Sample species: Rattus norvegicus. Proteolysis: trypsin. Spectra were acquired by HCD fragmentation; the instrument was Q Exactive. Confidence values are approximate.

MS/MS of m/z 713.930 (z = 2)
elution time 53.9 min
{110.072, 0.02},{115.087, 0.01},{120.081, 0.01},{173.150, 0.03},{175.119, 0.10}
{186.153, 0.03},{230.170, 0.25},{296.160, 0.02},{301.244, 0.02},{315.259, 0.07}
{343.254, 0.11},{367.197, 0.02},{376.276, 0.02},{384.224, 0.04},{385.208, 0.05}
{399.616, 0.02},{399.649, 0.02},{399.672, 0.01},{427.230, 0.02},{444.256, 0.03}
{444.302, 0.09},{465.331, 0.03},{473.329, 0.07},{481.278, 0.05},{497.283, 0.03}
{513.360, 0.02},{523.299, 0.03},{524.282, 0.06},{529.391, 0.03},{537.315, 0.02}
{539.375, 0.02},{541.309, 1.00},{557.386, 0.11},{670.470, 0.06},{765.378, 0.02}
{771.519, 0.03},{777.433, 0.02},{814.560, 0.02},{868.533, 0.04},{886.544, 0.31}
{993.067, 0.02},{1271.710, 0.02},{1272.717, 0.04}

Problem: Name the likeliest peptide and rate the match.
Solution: (+229.16)-LTLLTDPPTAR [0.99]

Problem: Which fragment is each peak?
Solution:
- y1+, 175.119
- y4+, 444.256
- y5+, 541.309
- b1+, 343.254
- b2+, 444.302
- b3+, 557.386
- b4+, 670.470
- b5+, 771.519
- b6+, 886.544
- y4-NH3+, 427.230
- y5-H2O+, 523.299
- y5-NH3+, 524.282
- b3-H2O+, 539.375
- b6-H2O+, 868.533
- a1+, 315.259
- a3+, 529.391
- int(PPT), 296.160
- int(PPTA), 367.197
- tag ion, 230.170

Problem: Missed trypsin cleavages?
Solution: None were missed.